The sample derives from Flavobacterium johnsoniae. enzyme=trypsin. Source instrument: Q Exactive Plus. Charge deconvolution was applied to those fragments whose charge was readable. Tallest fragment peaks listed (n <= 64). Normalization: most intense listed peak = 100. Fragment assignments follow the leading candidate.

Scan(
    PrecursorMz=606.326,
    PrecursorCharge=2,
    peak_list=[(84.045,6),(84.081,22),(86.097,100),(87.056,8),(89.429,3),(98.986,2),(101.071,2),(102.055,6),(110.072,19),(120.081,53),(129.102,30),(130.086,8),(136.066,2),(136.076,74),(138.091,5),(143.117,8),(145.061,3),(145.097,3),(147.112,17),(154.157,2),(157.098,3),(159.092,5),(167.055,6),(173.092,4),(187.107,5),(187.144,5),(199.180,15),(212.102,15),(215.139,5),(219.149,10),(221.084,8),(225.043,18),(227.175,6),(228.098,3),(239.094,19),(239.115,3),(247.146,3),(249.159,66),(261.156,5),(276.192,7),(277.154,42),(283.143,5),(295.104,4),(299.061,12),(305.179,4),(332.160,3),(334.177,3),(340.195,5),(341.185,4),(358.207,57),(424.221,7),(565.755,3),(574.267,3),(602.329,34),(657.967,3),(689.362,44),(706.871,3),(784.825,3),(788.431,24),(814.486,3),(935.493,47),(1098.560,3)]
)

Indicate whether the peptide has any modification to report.
None.

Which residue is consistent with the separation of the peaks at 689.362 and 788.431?
The distance between the peaks is 99.069, which fits the residue mass of valine (V), 99.068.

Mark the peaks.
[(147.112, "y1 +K"), (261.156, "y2 +N"), (358.207, "y3 +P"), (602.329, "y5 +PF"), (689.362, "y6 +S"), (788.431, "y7 +V"), (935.493, "y8 +F"), (1098.560, "y9 +Y"), (277.154, "b2 +LY"), (424.221, "b3 +F"), (129.102, "y1-H2O"), (130.086, "y1-NH3"), (340.195, "y3-H2O"), (341.185, "y3-NH3"), (249.159, "a2"), (187.107, "int(VS)"), (212.102, "int(PN)"), (219.149, "int(FV-CO)"), (247.146, "int(FV)"), (332.160, "int(SPF)"), (334.177, "int(FVS)"), (84.081, "imm(K-NH3)"), (86.097, "imm(L/I)"), (87.056, "imm(N)"), (120.081, "imm(F)"), (136.076, "imm(Y)")]

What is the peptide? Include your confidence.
{"LYFVSPFPNK": "99%"}